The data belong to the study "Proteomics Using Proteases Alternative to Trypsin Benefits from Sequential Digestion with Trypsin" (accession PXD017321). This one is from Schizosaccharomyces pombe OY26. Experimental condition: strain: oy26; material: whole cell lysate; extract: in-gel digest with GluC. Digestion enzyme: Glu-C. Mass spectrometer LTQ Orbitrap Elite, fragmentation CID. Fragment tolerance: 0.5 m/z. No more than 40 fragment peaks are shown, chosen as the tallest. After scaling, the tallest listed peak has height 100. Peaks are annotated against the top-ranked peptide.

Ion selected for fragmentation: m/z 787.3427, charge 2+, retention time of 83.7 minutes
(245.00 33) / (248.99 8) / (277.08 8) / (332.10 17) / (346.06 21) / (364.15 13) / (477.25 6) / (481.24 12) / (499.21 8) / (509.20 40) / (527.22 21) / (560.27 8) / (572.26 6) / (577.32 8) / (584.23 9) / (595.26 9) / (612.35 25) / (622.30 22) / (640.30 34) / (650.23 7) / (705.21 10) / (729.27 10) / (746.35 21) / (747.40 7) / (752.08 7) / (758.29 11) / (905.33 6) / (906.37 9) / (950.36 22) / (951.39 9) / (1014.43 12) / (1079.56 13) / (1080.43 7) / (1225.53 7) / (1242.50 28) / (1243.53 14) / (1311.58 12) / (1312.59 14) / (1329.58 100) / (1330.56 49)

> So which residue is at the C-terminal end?
It is glutamate (E).

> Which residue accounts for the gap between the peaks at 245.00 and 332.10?
The gap amounts to 87.10; the matching residue is serine (S) at residue mass 87.03.

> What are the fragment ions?
y2 (245.00), y3 (332.10), y8 (1014.43), b5 (560.27), b6 (746.35), b8 (950.36), b9 (1079.56), b10 (1242.50), b11 (1329.58), y4-H2O (477.25), b6-NH3 (729.27), b10-NH3 (1225.53), b11-H2O (1311.58), b11-NH3 (1312.59), b6 isotope (747.40), b8 isotope (951.39), b9 isotope (1080.43), b10 isotope (1243.53), b11 isotope (1330.56)

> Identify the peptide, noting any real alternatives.
SKETNWGFEYSPE
Match confidence: 99%

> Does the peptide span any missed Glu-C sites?
2, located after E3 and E9.

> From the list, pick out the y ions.
y2, y3 and y8.

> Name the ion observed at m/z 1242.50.
That peak, m/z 1242.50, is b10: the first 10 residues (SKETNWGFEY), charge 1+.

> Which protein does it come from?
2-isopropylmalate synthase (leu3, O59736), residues 183 to 195.